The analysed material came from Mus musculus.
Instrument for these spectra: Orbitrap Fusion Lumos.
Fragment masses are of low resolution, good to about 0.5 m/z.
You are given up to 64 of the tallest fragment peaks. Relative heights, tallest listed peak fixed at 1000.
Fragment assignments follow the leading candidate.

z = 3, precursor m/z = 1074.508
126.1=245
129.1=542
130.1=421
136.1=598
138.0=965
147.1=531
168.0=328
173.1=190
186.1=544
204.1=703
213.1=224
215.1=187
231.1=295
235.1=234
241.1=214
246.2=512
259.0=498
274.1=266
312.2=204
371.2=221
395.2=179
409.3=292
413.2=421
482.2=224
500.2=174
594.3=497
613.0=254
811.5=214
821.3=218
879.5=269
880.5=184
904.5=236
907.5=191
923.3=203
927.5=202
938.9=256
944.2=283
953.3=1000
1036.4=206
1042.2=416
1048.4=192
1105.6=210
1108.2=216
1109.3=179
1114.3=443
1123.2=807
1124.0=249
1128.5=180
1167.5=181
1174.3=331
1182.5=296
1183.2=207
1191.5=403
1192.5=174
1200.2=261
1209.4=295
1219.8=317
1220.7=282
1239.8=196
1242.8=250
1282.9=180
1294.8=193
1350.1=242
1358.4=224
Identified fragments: none made
Ranked matches: none found